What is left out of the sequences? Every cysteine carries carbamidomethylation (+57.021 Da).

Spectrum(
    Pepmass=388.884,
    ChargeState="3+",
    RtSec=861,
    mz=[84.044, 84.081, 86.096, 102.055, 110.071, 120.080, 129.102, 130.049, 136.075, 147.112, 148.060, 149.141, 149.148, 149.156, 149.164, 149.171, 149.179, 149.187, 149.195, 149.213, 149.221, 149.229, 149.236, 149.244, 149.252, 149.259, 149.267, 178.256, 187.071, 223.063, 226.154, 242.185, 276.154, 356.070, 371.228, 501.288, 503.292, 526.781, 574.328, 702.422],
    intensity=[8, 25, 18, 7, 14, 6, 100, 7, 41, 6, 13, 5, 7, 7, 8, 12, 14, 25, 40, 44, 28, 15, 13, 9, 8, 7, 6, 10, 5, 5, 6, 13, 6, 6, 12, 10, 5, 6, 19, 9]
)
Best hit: YDALKAAKRE
Match confidence: 98%
Lower-ranked matches: n/a
Modified residues: none; Calculated monoisotopic mass: 1163.6299 Da; Share of listed intensity explained: 27%; Bond coverage: 5 of 9; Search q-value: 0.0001; Protein match: Leucine-rich repeat-containing protein 59 (LRRC59, Q96AG4); Protein positions: 203-212; Taxon: Homo sapiens; Stretches of unproven order: D2-L4, A7-R9
Fragment assignments: imm E-H2O 84.044, imm K-NH3 84.081, imm L/I 86.096, imm E 102.055, y1-H2O 130.049, imm Y 136.075, y1 148.060, y9(2+) 501.288, y4 503.292, y5 574.328, y6 702.422

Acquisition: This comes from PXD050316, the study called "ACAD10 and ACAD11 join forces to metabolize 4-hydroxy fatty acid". The sample was prepared from Homo sapiens. The sample: material: cell lysate affinity pull-down; extract: anti-HA pull-down. Protease for the digest: Glu-C. Note that the data were acquired on Orbitrap Fusion Lumos with HCD fragmentation.